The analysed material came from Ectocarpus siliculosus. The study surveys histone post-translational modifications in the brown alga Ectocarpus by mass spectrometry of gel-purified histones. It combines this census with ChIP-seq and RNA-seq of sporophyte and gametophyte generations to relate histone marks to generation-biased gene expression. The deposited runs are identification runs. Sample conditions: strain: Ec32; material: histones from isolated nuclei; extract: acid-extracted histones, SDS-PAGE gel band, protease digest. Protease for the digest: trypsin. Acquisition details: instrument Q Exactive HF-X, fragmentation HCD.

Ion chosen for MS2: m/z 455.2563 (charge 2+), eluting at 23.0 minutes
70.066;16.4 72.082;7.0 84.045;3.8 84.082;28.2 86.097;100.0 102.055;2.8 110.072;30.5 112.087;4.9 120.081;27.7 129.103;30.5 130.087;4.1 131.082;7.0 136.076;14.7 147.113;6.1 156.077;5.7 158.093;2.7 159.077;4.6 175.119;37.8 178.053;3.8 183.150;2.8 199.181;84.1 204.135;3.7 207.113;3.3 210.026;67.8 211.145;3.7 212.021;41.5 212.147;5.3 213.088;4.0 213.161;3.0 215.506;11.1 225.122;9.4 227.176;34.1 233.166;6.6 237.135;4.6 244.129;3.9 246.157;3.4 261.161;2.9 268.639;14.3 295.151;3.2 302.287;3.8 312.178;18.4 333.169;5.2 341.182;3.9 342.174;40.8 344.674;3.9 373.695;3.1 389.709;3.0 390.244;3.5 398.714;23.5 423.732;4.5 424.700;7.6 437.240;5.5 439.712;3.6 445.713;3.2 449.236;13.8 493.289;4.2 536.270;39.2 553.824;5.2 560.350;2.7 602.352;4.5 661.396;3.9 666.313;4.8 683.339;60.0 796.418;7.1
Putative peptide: LLFSHHR 99%
Molecular formula: C42H64N14O9
Calculated monoisotopic mass: 908.4981 Da
Precursor error: -0.0 ppm
Bond coverage: 6 of 6
Protein match: EF-hand domain-containing protein (Esi_0060_0090, D8LQT7)
Observed mass: 908.498 Da
Peak assignments: immonium L/I = 86.10, a2 = 199.18, y5 = 683.34, y5++ = 342.17, y4 = 536.27, y1 = 175.12, b2 = 227.18, immonium H = 110.07, immonium F = 120.08, y6++ = 398.71, y2 = 312.18, y4++ = 268.64, y3 = 449.24, y6 = 796.42, int. LF-CO = 233.17, y5-H2O++ = 333.17, immonium R-NH3 = 112.09, y5-NH3 = 666.31, y2-NH3 = 295.15, y6-H2O++ = 389.71, int. LF = 261.16, y1-NH3 = 158.09